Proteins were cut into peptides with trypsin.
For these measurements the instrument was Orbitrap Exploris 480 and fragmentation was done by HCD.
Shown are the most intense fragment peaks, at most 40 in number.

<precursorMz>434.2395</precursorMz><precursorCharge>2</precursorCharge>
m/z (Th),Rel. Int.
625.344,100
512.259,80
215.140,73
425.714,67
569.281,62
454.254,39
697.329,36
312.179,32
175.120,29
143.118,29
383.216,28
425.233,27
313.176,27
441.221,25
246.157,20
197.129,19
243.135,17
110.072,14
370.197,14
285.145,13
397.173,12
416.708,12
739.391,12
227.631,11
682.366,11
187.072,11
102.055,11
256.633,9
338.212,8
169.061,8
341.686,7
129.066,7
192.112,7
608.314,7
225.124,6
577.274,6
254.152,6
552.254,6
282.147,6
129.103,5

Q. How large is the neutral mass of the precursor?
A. The neutral mass is 866.464 Da, from (m/z − 1.00728) × 2.

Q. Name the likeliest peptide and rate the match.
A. EIIAEHR, confident

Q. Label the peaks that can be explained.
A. {"y(1) +R": 175.120, "y(2) +H": 312.179, "y(3) +E": 441.221, "y(4) +A": 512.259, "y(4)^2": 256.633, "y(5) +I": 625.344, "y(5)^2": 313.176, "b(2) +EI": 243.135, "y(5)-NH3": 608.314, "b(2)-H2O": 225.124, "b(3)-H2O": 338.212, "a(1)": 102.055, "a(2)": 215.140, "p-H2O^2": 425.233, "imm. H": 110.072}

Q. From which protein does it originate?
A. FCD domain-containing protein (GFC01_12865, A0A6N7ISU4, Desulfofundulus thermobenzoicus), residues 189 to 195.